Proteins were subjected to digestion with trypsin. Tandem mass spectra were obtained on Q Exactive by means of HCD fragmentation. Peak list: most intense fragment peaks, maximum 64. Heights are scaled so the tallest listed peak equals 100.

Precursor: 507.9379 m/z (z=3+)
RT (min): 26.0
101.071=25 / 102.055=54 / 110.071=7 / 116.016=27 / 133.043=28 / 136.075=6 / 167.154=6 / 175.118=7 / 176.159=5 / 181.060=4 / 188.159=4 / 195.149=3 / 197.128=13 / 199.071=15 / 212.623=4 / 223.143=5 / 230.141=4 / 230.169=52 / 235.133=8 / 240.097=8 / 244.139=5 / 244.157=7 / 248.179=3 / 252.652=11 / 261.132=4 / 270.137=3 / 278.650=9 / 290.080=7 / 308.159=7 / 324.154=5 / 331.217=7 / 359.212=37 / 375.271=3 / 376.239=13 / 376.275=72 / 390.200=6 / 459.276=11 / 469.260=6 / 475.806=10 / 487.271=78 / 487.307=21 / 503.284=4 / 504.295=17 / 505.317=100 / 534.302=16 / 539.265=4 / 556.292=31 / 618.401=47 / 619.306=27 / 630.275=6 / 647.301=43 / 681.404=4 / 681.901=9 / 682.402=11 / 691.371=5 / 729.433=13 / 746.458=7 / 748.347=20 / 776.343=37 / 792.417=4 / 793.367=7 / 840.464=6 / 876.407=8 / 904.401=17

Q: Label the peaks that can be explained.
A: Q immonium 101.071, E immonium 102.055, C(cam) immonium 133.043, cleaved tag 230.169, y2-H2O^2+ 244.157, C(cam)E internal 290.080, a1 331.217, b1 359.212, y1 376.275, a2 459.276, b2-H2O 469.260, b2 487.271, y2-H2O 487.307, y2 505.317, y3 618.401, a3 619.306, b3-NH3 630.275, b3 647.301, y4-NH3 729.433, y4 746.458, a4 748.347, b4 776.343, a5 876.407, b5 904.401

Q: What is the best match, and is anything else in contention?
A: (tmt)-EQC(cam)EQLEK(tmt), probability 99%